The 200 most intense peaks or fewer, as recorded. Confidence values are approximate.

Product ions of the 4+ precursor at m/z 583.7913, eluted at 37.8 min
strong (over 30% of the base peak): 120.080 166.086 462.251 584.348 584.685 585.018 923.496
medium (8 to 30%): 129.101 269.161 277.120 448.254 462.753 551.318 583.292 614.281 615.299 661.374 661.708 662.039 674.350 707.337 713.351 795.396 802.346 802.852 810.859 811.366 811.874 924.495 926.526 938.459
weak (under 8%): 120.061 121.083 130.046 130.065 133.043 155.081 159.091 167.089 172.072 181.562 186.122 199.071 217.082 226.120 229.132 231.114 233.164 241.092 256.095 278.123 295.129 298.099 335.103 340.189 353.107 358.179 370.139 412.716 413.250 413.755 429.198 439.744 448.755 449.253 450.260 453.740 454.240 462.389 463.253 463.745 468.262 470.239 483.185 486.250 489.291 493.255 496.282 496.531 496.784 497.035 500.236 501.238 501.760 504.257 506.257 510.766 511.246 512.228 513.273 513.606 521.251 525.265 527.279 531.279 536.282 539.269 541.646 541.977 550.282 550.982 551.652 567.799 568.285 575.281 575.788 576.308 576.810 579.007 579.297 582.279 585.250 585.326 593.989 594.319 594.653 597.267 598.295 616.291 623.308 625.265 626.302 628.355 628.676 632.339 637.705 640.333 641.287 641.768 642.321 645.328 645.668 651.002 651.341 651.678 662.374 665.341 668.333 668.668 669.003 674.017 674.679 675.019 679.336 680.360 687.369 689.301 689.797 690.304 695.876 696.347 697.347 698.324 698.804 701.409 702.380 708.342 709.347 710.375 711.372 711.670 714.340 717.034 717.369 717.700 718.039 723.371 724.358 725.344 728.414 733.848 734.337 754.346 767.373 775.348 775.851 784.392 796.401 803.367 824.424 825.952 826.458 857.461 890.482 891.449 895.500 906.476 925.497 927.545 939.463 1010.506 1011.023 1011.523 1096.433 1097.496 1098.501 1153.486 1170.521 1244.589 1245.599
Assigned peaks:
  166.086 y1
  295.129 y2
  711.670 y21+++
  710.375 b7
  824.424 b9
  412.716 b9++
  923.496 b10
  462.251 b10++
  510.766 b11++
  567.799 b13++
  695.876 b15++
  513.273 b16+++
  825.952 b17++
  890.482 b18++
  593.989 b18+++
  651.002 b20+++
  277.120 y2-H2O
  696.347 y13-H2O++
  803.367 y16-NH3++
  120.080 b3-H2O++
  906.476 b10-NH3
  453.740 b10-NH3++
  687.369 b15-NH3++
  1010.506 b21-H2O++
  1011.023 b21-NH3++
  895.500 a10
  579.297 precursor-H2O++++
  468.262 int. PGGKQ
  167.089 y1 isotope
  278.123 y2-H2O isotope
  454.240 b10-NH3++ isotope
  462.753 b10++ isotope
  463.253 b10++ 2nd isotope
  513.606 b16+++ isotope
  594.319 b18+++ isotope
  594.653 b18+++ 2nd isotope
  651.341 b20+++ isotope
  651.678 b20+++ 2nd isotope
  826.458 b17++ isotope
  924.495 b10 isotope
  925.497 b10 2nd isotope
  1011.523 b21-NH3++ isotope
Top hit: KAGKGMHGGVPGGKQFIENGSEF [almost certain]
Modifications: none
Calculated monoisotopic mass: 2331.1430 Da
Bond coverage: 13 of 22
Species: Homo sapiens

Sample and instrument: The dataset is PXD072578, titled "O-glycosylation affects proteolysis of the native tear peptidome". Derived from Homo sapiens. Sample details: material: tear fluid; extract: endogenous peptides (10 kDa filtrate). Undigested sample; no protease applied. Fragment spectra were generated by HCD and measured on Orbitrap Eclipse.